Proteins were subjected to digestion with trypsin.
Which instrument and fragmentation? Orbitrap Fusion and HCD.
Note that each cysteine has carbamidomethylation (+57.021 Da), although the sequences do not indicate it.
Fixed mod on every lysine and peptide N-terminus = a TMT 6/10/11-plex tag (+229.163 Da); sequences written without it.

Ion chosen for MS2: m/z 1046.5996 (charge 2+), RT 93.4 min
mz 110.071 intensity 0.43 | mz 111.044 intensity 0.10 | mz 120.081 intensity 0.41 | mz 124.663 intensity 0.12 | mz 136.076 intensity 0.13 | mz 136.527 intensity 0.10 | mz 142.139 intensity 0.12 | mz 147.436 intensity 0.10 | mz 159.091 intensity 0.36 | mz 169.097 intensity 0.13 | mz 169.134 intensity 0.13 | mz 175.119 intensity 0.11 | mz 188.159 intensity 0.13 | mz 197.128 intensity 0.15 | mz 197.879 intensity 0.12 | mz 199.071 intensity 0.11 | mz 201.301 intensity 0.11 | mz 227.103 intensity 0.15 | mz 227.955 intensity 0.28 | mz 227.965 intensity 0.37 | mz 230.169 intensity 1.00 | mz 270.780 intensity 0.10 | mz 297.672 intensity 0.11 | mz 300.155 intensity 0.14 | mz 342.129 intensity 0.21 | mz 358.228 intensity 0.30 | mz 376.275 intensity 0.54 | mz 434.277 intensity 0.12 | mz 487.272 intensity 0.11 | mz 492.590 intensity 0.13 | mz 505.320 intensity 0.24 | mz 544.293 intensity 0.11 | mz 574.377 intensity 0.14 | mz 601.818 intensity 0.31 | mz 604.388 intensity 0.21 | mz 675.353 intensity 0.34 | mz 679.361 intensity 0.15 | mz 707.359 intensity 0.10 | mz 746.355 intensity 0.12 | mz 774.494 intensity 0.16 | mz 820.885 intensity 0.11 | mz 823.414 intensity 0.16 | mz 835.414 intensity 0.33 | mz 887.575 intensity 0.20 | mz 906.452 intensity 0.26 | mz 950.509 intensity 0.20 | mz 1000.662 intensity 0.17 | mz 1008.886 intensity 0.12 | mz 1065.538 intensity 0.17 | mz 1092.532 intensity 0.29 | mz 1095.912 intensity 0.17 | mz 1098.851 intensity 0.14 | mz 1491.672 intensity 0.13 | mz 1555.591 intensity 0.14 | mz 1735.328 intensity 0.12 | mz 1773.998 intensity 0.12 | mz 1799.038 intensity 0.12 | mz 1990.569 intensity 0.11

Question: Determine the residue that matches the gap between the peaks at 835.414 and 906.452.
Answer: A gap of 71.038 fits alanine (A), residue mass 71.037.

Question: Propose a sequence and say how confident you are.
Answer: QEGYQAWIIGIVEK
Posterior probability: 99%

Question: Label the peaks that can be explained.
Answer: {"136.076": "Imm-Y", "159.091": "Imm-W", "230.169": "whole tag", "358.228": "b1", "376.275": "y1", "487.272": "b2", "505.320": "y2", "544.293": "b3", "604.388": "y3", "679.361": "a4", "707.359": "b4", "774.494": "y5", "835.414": "b5", "887.575": "y6", "906.452": "b6", "1000.662": "y7", "1092.532": "b7"}

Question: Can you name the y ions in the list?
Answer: y1, y2, y3, y5, y6 and y7.

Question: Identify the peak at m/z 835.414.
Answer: m/z 835.414 = b5; the first 5 residues (QEGYQ), charge 1+.

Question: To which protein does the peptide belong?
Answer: Inactive selenide, water dikinase-like protein (Sps1, O18373), residues 365 to 378.